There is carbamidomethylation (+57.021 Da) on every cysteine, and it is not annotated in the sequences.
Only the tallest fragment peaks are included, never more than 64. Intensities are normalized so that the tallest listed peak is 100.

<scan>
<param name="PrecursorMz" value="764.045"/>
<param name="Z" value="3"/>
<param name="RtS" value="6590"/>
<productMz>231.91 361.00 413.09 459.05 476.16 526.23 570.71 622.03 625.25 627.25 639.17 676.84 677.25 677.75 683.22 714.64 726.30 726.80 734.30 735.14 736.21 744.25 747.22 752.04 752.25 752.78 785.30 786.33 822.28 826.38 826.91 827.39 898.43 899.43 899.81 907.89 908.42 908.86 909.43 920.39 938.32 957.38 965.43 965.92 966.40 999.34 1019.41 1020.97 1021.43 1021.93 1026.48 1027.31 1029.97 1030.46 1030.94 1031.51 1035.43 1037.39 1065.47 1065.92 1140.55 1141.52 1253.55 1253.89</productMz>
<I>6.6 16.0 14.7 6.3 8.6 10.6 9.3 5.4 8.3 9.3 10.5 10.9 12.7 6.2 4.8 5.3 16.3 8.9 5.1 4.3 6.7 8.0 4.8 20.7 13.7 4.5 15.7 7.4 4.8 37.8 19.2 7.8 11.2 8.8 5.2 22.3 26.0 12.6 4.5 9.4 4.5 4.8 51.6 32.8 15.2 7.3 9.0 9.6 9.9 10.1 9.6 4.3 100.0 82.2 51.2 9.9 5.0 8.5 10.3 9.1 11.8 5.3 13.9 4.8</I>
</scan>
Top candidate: SPFETDM(+15.99)LTLTRYVMEKGR
Estimated confidence: 0.60
Next best: SPFETDMLTLTRYVM(+15.99)EKGR (0.25)
The peaks do not settle the modification site.
Protein match: Fructose-1,6-bisphosphatase isozyme 2 (FBP2, O00757)
Residues: 5-23
Precursor neutral mass: 2289.113 Da
Fragment assignments, assuming the first: y9++ at 570.71 | y12++ at 734.30 | b6 at 677.25 | b16++ at 965.92 | b17++ at 1029.97 | b14-H2O++ at 826.91 | b17-H2O++ at 1020.97 | y10++ or b11++ at 627.25

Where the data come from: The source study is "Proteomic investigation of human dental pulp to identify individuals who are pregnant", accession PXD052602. Source species: Homo sapiens. The protease here was trypsin. The instrument in this experiment was LTQ Orbitrap Elite; ions were fragmented by CID. Expect fragment mass errors of up to 0.5 m/z.